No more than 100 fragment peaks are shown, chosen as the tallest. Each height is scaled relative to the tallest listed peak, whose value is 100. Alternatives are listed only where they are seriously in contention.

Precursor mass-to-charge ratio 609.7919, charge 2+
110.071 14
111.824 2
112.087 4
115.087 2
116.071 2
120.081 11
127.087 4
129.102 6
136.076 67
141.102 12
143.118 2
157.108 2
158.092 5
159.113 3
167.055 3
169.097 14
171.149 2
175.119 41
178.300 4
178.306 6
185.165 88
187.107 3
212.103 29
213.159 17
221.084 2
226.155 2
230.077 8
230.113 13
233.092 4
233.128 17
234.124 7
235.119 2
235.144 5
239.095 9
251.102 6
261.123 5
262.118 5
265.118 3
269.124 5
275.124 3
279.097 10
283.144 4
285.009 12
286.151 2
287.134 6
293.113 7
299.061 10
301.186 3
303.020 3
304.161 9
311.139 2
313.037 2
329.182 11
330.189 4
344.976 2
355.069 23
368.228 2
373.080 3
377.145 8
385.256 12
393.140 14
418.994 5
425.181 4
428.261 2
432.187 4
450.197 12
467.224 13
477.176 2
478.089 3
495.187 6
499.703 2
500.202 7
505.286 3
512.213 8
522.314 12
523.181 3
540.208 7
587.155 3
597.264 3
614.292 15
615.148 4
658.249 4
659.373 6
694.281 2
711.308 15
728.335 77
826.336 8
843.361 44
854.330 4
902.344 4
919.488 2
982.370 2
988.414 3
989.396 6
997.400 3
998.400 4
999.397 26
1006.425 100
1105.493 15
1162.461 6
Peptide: LVYDNFYER
How sure: very high
Competing matches: nothing close
Modified residues: none; Calculated monoisotopic mass: 1217.5717 Da; Error: -2.0 ppm; Neutral mass: 1217.569 Da; Order taken from the database: none
Annotation:
1006.425: y7
185.165: a2
728.335: y5
136.076: imm. Y
843.361: y6
175.119: y1
213.159: b2
1105.493: y8
614.292: y4
711.308: y5-NH3
393.140: internal YDN
467.224: y3
450.197: y3-NH3
120.081: imm. F
279.097: internal YD
304.161: y2
826.336: y6-NH3
377.145: internal DNF
230.077: internal DN
540.208: internal YDNF
234.124: internal NF-CO
293.113: internal YE
287.134: y2-NH3
251.102: internal YD-CO
989.396: y7-NH3
262.118: internal NF
158.092: y1-NH3
283.144: internal FY-CO
425.181: internal NFY
112.087: imm. R-NH3
988.414: y7-H2O
265.118: internal YE-CO
597.264: y4-NH3
157.108: y1-H2O
286.151: y2-H2O
311.139: internal FY

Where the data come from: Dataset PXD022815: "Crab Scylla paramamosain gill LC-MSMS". The sample is from Scylla paramamosain. Cleavage enzyme: trypsin. Acquired on Orbitrap Fusion Lumos with HCD.